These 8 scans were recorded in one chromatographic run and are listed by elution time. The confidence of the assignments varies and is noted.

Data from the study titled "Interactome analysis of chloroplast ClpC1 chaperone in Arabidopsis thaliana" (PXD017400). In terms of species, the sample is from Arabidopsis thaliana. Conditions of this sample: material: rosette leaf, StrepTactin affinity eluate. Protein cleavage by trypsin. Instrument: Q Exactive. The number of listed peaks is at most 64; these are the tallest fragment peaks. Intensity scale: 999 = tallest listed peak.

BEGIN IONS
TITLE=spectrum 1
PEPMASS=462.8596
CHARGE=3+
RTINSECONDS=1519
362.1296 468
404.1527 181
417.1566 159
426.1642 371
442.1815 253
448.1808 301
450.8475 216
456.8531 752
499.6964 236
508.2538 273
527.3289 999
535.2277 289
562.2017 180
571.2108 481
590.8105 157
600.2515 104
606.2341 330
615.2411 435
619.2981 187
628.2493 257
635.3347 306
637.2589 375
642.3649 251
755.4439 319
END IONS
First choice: none found

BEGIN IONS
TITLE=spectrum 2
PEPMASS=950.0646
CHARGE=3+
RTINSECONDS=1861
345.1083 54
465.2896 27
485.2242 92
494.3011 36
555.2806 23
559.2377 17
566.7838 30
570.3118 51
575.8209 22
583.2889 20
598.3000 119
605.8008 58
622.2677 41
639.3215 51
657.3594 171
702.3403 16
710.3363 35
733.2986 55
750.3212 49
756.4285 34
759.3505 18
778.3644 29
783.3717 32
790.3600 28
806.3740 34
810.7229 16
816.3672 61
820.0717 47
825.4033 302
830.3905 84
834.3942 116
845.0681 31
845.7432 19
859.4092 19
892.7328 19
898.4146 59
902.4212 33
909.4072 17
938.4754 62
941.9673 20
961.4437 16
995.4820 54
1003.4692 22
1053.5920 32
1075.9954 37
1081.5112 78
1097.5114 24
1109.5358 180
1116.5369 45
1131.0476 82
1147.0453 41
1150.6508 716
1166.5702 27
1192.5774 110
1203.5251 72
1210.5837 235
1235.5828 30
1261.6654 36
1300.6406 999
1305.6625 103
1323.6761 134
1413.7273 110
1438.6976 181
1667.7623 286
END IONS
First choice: unidentified

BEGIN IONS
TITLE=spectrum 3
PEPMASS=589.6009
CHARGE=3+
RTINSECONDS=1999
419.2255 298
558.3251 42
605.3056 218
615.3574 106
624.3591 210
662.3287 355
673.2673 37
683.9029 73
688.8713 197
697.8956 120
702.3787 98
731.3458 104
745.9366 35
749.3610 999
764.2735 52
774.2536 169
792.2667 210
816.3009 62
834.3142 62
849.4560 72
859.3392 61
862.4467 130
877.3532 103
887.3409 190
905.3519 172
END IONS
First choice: none found

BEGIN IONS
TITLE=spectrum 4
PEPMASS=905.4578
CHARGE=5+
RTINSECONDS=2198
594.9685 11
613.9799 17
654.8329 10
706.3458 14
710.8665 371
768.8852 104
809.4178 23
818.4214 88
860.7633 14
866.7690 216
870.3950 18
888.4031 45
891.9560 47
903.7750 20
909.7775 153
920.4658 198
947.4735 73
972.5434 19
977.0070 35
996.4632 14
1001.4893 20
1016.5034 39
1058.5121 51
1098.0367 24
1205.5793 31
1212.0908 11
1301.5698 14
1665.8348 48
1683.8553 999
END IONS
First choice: unidentified

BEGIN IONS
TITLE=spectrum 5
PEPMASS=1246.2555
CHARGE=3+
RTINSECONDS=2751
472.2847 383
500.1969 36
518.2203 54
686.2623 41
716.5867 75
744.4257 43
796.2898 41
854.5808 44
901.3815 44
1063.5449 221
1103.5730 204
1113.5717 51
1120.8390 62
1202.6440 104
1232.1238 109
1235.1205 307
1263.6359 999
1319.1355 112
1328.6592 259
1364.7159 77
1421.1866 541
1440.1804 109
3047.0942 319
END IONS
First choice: unknown

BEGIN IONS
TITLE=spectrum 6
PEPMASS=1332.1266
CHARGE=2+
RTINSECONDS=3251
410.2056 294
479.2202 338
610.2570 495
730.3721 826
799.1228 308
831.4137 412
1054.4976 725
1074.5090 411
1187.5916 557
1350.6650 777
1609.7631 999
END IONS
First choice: (pyro)-QAVQSMVQQAMQYIDQTPDIETR
Confidence: 90%
Fragment matches:
1609.7631	y13
730.3721	y6
1350.6650	y11
1054.4976	b10
1187.5916	y10
610.2570	b6-H2O
831.4137	y7
1074.5090	y9
479.2202	b5-H2O
410.2056	b4

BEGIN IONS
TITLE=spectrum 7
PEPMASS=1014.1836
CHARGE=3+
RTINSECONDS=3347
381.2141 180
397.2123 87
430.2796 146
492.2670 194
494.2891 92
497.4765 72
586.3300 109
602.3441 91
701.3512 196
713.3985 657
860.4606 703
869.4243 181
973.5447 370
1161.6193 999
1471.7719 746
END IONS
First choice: (pyro)-QVVSLC(cam)QAPFLLDDPNVGMIFPADAIAR
Confidence: 90%
Fragment matches:
1161.6193	y11
1471.7719	y14
860.4606	y8
713.3985	y7
973.5447	y9
701.3512	PFLLDD internal
869.4243	b8
430.2796	y4
586.3300	PFLLD internal
397.2123	b4

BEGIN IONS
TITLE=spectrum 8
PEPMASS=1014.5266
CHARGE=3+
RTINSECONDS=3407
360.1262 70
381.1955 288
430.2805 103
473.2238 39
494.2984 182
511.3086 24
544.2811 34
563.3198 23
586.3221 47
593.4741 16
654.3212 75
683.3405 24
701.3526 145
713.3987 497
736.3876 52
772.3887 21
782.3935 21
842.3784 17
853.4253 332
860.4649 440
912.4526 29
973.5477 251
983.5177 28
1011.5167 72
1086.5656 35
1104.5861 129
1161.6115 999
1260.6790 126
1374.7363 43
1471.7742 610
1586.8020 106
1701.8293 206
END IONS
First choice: QVVALC(cam)QAPFLLDDPNVGMLFPADAIAR
Confidence: 90%
Fragment matches:
1161.6115	y11
1471.7742	y14
713.3987	y7
860.4649	y8
853.4253	b8-NH3
973.5477	y9
1701.8293	y16
494.2984	b5-NH3
701.3526	PFLLDD internal
1104.5861	y10
1260.6790	y12
1586.8020	y15
430.2805	y4
736.3876	y14++
586.3221	PFLLD internal
1086.5656	y20++
544.2811	y10-NH3++
782.3935	b7-NH3